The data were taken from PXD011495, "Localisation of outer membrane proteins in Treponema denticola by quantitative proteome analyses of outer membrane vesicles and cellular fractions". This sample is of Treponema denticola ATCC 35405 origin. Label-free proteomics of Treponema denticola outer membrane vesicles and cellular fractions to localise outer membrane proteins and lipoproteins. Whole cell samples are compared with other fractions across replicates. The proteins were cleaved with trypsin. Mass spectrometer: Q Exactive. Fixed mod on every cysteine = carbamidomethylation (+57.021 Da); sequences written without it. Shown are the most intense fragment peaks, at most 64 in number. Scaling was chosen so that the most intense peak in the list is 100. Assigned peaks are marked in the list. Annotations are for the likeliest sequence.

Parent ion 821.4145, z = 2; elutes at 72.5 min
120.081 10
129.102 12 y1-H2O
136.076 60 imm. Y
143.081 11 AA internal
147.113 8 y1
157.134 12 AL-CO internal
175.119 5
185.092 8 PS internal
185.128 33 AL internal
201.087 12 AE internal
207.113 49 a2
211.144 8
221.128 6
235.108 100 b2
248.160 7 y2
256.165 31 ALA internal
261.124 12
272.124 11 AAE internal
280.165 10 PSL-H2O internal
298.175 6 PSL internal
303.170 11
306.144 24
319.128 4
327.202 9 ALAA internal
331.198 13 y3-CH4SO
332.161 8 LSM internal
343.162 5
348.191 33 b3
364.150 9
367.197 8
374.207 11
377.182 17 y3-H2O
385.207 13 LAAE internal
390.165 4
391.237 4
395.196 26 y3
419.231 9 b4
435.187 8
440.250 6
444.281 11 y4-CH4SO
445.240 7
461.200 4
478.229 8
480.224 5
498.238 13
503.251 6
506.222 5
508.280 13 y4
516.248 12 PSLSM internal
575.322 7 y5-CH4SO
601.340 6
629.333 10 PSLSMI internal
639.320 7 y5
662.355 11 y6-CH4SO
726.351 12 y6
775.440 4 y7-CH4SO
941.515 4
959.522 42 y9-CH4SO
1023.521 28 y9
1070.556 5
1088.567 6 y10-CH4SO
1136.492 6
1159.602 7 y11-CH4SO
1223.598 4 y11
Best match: YALAAEPSLSMIM[+15.9949]TK 99%
Modified residues: oxidation on M13; Chemical formula: C72H120N16O23S2; Precursor error: -0.6 ppm; Bond coverage: 10 of 14; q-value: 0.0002; Protein match: SsuA/THI5-like domain-containing protein (TDE_0212, Q73R79); Location: 182-196; Organism: Treponema denticola; Stretches of unproven order: Y1-A2, A5-E6, P7-L9